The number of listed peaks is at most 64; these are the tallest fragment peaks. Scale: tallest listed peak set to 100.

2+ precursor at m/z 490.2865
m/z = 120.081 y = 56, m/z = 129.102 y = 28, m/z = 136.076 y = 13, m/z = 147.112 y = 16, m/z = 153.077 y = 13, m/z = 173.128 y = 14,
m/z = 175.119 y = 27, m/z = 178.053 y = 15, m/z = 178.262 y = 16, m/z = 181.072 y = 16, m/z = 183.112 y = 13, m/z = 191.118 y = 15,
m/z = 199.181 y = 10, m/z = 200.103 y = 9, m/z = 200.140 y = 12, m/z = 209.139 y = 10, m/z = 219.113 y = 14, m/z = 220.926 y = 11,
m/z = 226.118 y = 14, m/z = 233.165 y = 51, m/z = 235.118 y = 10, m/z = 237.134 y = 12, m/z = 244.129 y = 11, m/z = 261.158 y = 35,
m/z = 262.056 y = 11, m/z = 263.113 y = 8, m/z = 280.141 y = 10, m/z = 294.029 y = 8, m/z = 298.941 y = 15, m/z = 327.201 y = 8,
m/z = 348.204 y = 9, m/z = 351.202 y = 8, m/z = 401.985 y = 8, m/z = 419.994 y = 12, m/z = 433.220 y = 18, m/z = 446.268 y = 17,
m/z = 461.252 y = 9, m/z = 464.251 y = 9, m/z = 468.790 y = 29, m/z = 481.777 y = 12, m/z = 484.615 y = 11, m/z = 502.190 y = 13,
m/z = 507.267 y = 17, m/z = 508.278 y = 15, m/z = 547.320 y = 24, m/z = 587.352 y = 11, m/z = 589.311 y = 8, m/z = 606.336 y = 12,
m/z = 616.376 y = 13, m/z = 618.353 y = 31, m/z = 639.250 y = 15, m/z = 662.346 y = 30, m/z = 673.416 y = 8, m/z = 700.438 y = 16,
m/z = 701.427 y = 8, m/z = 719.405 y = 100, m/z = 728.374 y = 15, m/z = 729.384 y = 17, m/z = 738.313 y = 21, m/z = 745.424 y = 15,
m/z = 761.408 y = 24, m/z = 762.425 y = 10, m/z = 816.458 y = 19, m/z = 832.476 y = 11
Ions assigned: y1-H2O+ = 129.102, y1+ = 147.112, a1+ = 153.077, b1+ = 181.072, y2-NH3+ = 244.129, y2+ = 261.158, b2+ = 280.141, parent-NH3++ = 481.777, b4+ = 507.267, y5+ = 587.352, b5-NH3+ = 589.311, b5+ = 606.336, y6+ = 700.438
Putative peptide: [+43.0058]-HVLNVLNK
Conf.: 85%
Could also be: other - 15%
Modified residues: carbamylation on the N-terminus
Precursor error: -2.7 ppm
Bonds covered: 7 of 7
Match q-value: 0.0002
Precursor neutral mass: 978.558 Da
Order taken from the database: none

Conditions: The sample is from Mus musculus. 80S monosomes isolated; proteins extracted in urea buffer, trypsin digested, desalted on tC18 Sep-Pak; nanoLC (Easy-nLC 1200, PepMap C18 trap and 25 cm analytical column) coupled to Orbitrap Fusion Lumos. The digestion used trypsin. MS instrument: Orbitrap Fusion Lumos | fragmentation: HCD.